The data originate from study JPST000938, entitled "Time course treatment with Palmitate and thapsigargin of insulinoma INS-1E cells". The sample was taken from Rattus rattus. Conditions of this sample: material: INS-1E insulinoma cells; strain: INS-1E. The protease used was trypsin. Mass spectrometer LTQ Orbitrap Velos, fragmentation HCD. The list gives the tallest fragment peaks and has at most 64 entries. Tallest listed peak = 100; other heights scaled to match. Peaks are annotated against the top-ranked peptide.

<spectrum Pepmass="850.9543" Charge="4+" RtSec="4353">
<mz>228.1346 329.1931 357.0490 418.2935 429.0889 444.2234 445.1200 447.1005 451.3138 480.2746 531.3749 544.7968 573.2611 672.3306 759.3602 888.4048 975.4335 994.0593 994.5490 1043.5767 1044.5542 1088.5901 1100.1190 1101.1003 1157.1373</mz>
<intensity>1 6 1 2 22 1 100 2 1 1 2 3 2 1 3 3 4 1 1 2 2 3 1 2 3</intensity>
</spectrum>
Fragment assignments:
  329.1931 y3 +GPR
  444.2234 y4 +D
  573.2611 y5 +E
  672.3306 y6 +V
  759.3602 y7 +S
  888.4048 y8 +E
  975.4335 y9 +S
  418.2935 b1 +(itraq8)-L
  531.3749 b2 +L
  1088.5901 b7
  1043.5767 b16²⁺
  1100.1190 b17²⁺ +I
  1157.1373 b18²⁺ +N
Hits:
1) (itraq8)-LLAENNEIISNIRDSVINLSESVEDGPR: very strong, 99%
Chemical formula: C137[13C]7H242N41[15N]O52 | Calculated mass: 3399.7788 Da | Error: +2.7 ppm | Bonds covered: 13 of 27 | Source protein: Alpha-mannosidase 2 (Man2a1, P28494) | Location: 61-88